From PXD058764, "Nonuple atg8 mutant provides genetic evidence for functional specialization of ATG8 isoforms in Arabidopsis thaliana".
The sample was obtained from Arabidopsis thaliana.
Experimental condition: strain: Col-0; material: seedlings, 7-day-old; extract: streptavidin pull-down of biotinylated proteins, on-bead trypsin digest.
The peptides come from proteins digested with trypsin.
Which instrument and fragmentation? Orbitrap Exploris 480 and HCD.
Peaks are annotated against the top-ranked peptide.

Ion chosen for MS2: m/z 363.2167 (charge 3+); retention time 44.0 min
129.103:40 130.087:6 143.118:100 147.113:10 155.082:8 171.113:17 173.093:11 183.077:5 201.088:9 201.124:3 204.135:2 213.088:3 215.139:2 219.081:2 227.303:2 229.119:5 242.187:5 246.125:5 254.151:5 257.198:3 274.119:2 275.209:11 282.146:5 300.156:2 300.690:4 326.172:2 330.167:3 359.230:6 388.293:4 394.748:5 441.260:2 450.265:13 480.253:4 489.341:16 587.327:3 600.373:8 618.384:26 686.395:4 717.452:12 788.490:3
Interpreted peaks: 129.103 y1-H2O, 130.087 y1-NH3, 143.118 a2, 147.113 y1, 171.113 b2, 173.093 EA-CO internal, 183.077 EA-H2O internal, 201.088 EA internal, 201.124 VE-CO internal, 215.139 TL internal, 229.119 VE internal, 242.187 LK internal, 257.198 y2-H2O, 275.209 y2, 282.146 b3-H2O, 300.156 b3, 300.690 y5-H2O++, 330.167 VET internal, 359.230 y6++, 388.293 y3, 394.748 y7++, 450.265 y8-H2O++, 489.341 y4, 600.373 y5-H2O, 618.384 y5, 717.452 y6, 788.490 y7
Matches: {"GLEAVETLKK": "confident"}
Monoisotopic mass: 1086.6285 Da
Precursor mass error: -0.2 ppm
Bonds covered: 8 of 9
Measured neutral mass: 1086.628 Da